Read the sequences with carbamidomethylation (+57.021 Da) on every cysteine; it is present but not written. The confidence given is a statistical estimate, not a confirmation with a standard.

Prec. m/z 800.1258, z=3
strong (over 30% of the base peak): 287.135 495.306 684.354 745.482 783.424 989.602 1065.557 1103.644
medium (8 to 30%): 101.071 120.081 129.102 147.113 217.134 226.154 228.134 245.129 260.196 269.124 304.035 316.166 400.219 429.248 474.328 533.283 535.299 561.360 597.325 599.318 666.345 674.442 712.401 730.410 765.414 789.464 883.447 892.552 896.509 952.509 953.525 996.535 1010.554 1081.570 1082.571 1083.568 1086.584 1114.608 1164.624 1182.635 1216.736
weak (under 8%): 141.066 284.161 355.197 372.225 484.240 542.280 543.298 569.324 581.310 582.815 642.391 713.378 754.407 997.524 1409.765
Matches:
* GTQIPKEELSVLNPFALSTLIK (confidence 0.99)
Modified residues: none; Theoretical neutral mass: 2397.3519 Da; Mass error: +1.5 ppm; Matched intensity: 73%; Species: Helicobacter cinaedi; Neutral mass: 2397.356 Da
Assigned peaks: y1 +K (147.11) | y2 +I (260.20) | y4 +TL (474.33) | y5 +S (561.36) | y6 +L (674.44) | y7 +A (745.48) | y8 +F (892.55) | y9 +P (989.60) | y9^2 (495.31) | y10 +N (1103.64) | y11 +L (1216.74) | b3 +GTQ (287.14) | b4 +I (400.22) | b7 +PKE (754.41) | b8 +E (883.45) | b9 +L (996.54) | b10 +S (1083.57) | b11 +V (1182.64) | b13 +LN (1409.77) | y1-H2O (129.10) | b2-H2O (141.07) | b3-H2O (269.12) | b10-H2O (1065.56) | b10-H2O^2 (533.28) | b11-H2O (1164.62) | b11-H2O^2 (582.82) | a4 (372.23) | internal PF-CO (217.13) | internal PK (226.15) | internal LN (228.13) | internal PF (245.13) | internal PFA (316.17) | internal PKE (355.20) | internal PFAL (429.25) | internal PKEE (484.24) | internal PKEEL (597.33) | internal PKEELS (684.35) | immonium Q (101.07) | immonium F (120.08)

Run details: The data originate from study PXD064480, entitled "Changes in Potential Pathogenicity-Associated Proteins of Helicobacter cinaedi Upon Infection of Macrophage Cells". In terms of species, the sample is from Helicobacter cinaedi CCUG 18818 = ATCC BAA-847. Conditions of this sample: strain: ATCC BAA-847. Cleaved with trypsin. Data acquired on Q Exactive HF.